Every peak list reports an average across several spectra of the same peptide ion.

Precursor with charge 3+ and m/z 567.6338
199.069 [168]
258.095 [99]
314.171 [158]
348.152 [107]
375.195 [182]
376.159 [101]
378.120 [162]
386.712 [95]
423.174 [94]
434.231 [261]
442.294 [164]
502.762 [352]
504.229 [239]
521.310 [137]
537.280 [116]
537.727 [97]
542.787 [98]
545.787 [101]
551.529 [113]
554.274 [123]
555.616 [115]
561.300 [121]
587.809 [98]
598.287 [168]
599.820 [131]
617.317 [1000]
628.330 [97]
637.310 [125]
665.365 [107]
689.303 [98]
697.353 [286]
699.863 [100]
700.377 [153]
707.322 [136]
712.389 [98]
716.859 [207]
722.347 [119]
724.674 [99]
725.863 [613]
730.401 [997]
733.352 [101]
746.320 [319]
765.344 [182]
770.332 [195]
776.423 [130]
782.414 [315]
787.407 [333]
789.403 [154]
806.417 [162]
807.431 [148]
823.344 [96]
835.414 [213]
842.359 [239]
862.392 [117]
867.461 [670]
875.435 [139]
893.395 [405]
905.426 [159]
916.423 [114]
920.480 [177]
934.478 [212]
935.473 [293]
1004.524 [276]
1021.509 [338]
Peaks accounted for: 375.195 [y3], 504.229 [y4], 617.317 [y5], 730.401 [y6], 867.461 [y7], 434.231 [y7^2+], 1004.524 [y8], 502.762 [y8^2+], 587.809 [y10^2+], 725.863 [y12^2+], 782.414 [y13^2+], 598.287 [b5], 697.353 [b6], 542.787 [b9^2+], 712.389 [y6-H2O], 716.859 [y12-H2O^2+], 314.171 [internal LEA], 348.152 [internal EFA]
Leading candidate: HLEFAVHHLLEAER, 0.99
Formula: C77H117N23O21 | Order taken from the database: E3-F4, A12-R14

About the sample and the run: The sample was sourced from Zea mays. Precursor fragmentation: CID.